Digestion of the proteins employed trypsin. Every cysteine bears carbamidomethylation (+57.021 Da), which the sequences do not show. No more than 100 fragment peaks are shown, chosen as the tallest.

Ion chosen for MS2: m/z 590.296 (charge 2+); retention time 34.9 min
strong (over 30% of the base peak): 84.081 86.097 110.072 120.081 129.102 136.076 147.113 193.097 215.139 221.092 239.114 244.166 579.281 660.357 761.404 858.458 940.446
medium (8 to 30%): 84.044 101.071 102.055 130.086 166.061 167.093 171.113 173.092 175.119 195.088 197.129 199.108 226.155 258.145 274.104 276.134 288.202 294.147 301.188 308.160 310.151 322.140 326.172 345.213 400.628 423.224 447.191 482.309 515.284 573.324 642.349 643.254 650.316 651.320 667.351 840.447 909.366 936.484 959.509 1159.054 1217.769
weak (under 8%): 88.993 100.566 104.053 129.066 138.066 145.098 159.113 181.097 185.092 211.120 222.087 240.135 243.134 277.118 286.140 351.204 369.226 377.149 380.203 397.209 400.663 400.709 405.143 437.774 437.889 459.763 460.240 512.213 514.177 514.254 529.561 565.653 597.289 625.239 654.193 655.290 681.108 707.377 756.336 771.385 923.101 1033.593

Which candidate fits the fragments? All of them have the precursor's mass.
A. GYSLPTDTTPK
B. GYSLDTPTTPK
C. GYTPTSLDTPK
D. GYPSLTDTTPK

Candidate C, GYTPTSLDTPK. The b and y ions that match come to 6 for A, 6 for B, 11 for C and 5 for D.

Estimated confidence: confident
Fragment annotation:
- y1, 147.113
- y2, 244.166
- y3, 345.213
- y4, 460.240
- y5, 573.324
- y6, 660.357
- y7, 761.404
- y8, 858.458
- y9, 959.509
- b2, 221.092
- b3, 322.140
- y1-H2O, 129.102
- y1-NH3, 130.086
- y2-H2O, 226.155
- y6-H2O, 642.349
- y8-H2O, 840.447
- a2, 193.097
- a3, 294.147
- int PTS, 286.140
- int PTSLD, 514.254
- K-NH3 immonium, 84.081
- L/I immonium, 86.097
- Y immonium, 136.076
Likely co-fragmented peptide: THASDMLFEK, charge 2, m/z 589.78; its peaks: b2 239.114, b3 310.151, y3 423.224, b5 512.213, b6 643.254, y5 667.351, b7 756.336, y8 940.446